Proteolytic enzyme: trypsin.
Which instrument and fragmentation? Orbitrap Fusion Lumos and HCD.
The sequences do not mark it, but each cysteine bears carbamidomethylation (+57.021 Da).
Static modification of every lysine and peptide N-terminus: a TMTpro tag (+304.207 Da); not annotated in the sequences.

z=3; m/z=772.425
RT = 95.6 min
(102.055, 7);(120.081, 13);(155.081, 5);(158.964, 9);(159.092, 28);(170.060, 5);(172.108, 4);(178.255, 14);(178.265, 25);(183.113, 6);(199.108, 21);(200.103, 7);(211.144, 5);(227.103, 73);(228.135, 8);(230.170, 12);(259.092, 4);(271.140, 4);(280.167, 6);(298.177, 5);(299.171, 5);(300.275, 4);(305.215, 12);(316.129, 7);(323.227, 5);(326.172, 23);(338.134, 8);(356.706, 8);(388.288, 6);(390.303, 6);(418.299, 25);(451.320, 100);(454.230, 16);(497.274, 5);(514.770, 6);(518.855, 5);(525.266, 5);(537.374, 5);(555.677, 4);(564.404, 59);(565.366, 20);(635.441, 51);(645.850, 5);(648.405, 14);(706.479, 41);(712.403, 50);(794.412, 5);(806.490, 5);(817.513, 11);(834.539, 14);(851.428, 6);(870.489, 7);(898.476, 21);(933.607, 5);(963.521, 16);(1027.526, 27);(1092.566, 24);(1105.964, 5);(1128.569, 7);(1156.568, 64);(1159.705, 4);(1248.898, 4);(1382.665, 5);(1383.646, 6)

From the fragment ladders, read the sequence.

Charge 3+ and m/z 772.425 put the neutral mass of the precursor at 2314.253 Da.

The y series goes from the C-terminus, and its starting value is water plus a proton (19.018):
y1 451.320: +432.302 = K(+304.21)
y2 564.404: +113.084 = L/I
y3 635.441: +71.037 = A
y4 706.479: +71.038 = A
y5 834.539: +128.060 = Q
y6 933.607: +99.068 = V
y8 1159.705: +226.098 = a gap that may be E + P (this step gives no order)
MH+ - last y ion: 1155.56 = an unresolved gap

The b ladder begins at 1.007 (a proton) and is read from the N-terminus:
b1 418.299: +417.292 = L/I with the terminal +304.21
b2 565.366: +147.067 = F
b3 712.403: +147.037 = M(+15.99)
b4 898.476: +186.073 = W
b5 1027.526: +129.050 = E
b6 1156.568: +129.042 = E
b8 1382.665: +226.097 = a gap that may be E + P (this step gives no order)

So far the sequence reads LFM[+15.9949]WEE[226.097 Da]VQAALK, with masses in place of the unread parts. L is written for L/I.

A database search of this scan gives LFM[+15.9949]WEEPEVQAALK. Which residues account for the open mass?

- PE: calculated 226.095, observed 226.097
Peptide mass: 2314.253 Da (calculated).

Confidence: 99%
Peaks accounted for:
451.320: y1
564.404: y2
635.441: y3
706.479: y4
834.539: y5
933.607: y6
1159.705: y8
418.299: b1
565.366: b2
712.403: b3
898.476: b4
1027.526: b5
1156.568: b6
1382.665: b8
817.513: y5-17
648.405: b3-64
963.521: b5-64
1092.566: b6-64
390.303: a1
537.374: a2
870.489: a4
1128.569: a6
172.108: int. QA-28
199.108: int. EP-28
200.103: int. QA
227.103: int. EP
228.135: int. VQ
259.092: int. EE
271.140: int. QAA
299.171: int. VQA
316.129: int. WE
326.172: int. PEV
454.230: int. PEVQ
525.266: int. PEVQA
102.055: E immonium
120.081: F immonium
159.092: W immonium
305.215: whole tag